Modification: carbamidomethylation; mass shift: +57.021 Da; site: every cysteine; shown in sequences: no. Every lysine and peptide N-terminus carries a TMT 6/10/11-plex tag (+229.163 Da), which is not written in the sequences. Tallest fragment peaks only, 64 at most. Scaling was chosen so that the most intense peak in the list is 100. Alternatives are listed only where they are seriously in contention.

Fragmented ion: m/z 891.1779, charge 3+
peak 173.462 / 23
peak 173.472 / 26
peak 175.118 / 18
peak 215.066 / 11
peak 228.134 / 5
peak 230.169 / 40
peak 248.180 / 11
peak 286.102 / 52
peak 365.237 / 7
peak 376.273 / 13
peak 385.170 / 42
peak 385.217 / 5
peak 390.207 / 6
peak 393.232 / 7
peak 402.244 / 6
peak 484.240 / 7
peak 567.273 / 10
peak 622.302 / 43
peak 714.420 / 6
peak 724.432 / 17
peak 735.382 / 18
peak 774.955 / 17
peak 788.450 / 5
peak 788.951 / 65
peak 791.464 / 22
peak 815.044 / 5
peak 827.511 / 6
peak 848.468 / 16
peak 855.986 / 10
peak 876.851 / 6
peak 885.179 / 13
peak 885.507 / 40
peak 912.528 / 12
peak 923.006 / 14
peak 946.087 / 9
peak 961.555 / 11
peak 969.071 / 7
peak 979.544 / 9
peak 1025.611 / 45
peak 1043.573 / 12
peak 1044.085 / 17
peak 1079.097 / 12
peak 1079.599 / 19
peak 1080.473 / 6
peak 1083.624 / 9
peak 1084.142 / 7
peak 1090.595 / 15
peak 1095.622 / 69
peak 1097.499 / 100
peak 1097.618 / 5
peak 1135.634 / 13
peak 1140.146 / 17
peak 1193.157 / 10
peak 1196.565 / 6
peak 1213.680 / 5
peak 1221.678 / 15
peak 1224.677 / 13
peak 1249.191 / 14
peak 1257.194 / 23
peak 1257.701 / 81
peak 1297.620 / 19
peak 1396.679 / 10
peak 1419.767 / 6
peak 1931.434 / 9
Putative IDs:
#1 YNDLLLEKEPGNLQAINLR	0.99
Elemental formula: C114[13C]8H201N29[15N]2O35 | Monoisotopic mass: 2670.5110 Da | Mass error: +0.3 ppm | Explained intensity: 52% | Bonds covered: 14 of 18 | Protein match: Mitochondrial fission 1 protein (CTHT_0030000, G0S8I4) | Neutral mass: 2670.512 Da | Residues the ladder does not order: N2-D3, P10-N12, N17-L18
Labelled peaks: y1+ = 175.12; y3+ = 402.24; y6+ = 714.42; y7+ = 827.51; y10+ = 1095.62; y11+ = 1224.68; y12++ = 791.46; y13++ = 855.99; y14++ = 912.53; y15++ = 969.07; y16++ = 1025.61; y18++ = 1140.15; b1+ = 393.23; b3+ = 622.30; b4+ = 735.38; b5+ = 848.47; b6+ = 961.56; b7+ = 1090.60; b8++ = 724.43; b9++ = 788.95; b12++ = 923.01; b13++ = 979.54; b14++ = 1043.57; b15++ = 1079.10; b16++ = 1135.63; b18++ = 1249.19; y3-NH3+ = 385.22; a1+ = 365.24; precursor-H2O+++ = 885.18; precursor-NH3+++ = 885.51; int(NL) = 228.13; whole tag = 230.17; b15++ 13C = 1079.60

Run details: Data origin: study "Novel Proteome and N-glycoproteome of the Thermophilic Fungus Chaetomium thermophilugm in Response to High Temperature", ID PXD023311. The analysed material came from Thermochaetoides thermophila. Sample details: strain: CGMCC 3.17990; material: mycelium; medium: CCM medium; time: 3 days growth; temperature: 30, 50 and 55 °C mixed in one TMT set; fraction: 8. Proteins were digested with trypsin. Mass spectrometer: Q Exactive Plus. Fragmentation method: HCD.